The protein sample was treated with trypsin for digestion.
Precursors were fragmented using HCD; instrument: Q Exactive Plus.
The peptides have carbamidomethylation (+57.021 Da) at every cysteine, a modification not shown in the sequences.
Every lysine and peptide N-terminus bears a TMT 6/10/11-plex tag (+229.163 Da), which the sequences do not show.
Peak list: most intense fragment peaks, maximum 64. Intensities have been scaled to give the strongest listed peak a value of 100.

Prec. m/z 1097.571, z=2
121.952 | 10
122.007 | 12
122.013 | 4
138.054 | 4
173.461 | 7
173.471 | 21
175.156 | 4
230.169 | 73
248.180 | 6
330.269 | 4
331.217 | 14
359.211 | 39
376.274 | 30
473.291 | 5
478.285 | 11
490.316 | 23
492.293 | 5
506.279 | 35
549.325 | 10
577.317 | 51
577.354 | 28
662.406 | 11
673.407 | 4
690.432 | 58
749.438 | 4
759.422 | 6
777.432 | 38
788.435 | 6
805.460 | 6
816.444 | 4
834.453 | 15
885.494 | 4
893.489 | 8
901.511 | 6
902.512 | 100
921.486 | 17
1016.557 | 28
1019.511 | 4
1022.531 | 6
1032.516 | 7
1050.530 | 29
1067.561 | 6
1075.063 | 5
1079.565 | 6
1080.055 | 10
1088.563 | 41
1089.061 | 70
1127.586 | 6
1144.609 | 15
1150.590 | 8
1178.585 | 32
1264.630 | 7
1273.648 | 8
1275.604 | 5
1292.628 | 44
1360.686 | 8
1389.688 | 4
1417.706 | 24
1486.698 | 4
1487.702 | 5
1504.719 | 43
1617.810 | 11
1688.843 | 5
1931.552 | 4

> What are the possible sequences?
EFALSGSEQNPDLSNK (confidence 0.99)

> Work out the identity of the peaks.
intact tag	230.17
a1	331.22
b1	359.21
y1	376.27
y2-NH3	473.29
a2	478.29
y2	490.32
b2	506.28
a3	549.33
b3	577.32
y3	577.35
y4-NH3	673.41
y4	690.43
a5	749.44
b5-H2O	759.42
b5	777.43
y5-NH3	788.44
y5	805.46
b6-H2O	816.44
b6	834.45
a7	893.49
y6	902.51
b7	921.49
y7	1016.56
a8	1022.53
b8-H2O	1032.52
b8	1050.53
precursor-H2O++	1088.56
precursor-NH3++	1089.06
y8-NH3	1127.59
y8	1144.61
a9	1150.59
b9	1178.59
a10	1264.63
y9	1273.65
b10-NH3	1275.60
b10	1292.63
y10	1360.69
b11	1389.69
y11	1417.71
b12-H2O	1486.70
b12-H2O isotope	1487.70
b12	1504.72

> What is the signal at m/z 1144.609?
mz=1144.609; ion=y8; description=the last 8 residues (QNPDLSNK), charge 1+

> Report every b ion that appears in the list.
b1, b2, b3, b5, b6, b7, b8, b9, b10, b11 and b12.